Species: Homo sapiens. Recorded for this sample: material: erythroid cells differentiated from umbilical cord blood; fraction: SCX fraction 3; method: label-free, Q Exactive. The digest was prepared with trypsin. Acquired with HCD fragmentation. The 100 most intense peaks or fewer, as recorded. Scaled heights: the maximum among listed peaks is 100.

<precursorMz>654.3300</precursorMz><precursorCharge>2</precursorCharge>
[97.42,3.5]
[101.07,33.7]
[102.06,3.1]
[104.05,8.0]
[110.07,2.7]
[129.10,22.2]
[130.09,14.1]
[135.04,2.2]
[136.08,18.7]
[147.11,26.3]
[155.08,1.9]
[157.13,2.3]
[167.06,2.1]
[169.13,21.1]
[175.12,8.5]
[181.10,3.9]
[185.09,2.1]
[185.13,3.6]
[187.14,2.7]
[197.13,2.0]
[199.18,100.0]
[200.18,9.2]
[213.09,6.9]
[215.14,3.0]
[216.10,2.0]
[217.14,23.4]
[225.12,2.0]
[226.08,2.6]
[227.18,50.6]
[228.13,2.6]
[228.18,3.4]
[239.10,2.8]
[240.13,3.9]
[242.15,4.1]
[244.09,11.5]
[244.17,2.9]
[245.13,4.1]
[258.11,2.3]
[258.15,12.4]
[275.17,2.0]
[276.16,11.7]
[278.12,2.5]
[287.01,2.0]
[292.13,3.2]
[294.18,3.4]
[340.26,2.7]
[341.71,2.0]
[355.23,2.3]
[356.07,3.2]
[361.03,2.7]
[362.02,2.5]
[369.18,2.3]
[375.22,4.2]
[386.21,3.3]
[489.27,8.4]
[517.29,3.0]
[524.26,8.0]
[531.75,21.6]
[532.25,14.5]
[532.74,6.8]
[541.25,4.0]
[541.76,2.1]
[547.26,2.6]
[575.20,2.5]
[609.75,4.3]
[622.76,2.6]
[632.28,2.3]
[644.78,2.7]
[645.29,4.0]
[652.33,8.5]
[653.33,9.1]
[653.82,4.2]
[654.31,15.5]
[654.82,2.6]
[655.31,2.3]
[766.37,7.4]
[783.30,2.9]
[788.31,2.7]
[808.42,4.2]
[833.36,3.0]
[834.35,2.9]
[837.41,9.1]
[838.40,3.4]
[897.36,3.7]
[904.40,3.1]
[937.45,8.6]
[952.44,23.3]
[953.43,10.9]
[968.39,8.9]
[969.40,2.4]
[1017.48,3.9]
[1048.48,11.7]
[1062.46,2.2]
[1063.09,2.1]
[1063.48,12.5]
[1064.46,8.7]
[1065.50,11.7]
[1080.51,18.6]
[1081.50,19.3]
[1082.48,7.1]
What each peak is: y1 at 147.11, y2 at 276.16, y3 at 375.22, y4 at 489.27, y5 at 652.33, y6 at 766.37, y7 at 837.41, y8 at 952.44, y9 at 1081.50, y9 2+ at 541.25, b2 at 227.18, y1-H2O at 129.10, y1-NH3 at 130.09, y2-H2O at 258.15, y9-H2O at 1063.48, y9-NH3 at 1064.46, b5-H2O at 524.26, a2 at 199.18, int NY at 278.12, imm. E at 102.06, imm. Y at 136.08, a2 isotope at 200.18, b2 isotope at 228.18
Top hit: LLQ(+0.98)DANYNVEK
Confidence in the match: 70%
Other candidates: LLQDANYNVEK selected as M+1 [25%]
Either deamidation, or the instrument picked a heavier isotope.
From protein: ATP-dependent clpX-like chaperone, mitochondrial (CLPX, O76031); Location: 339-349; Species: Homo sapiens; Neutral mass: 1306.645 Da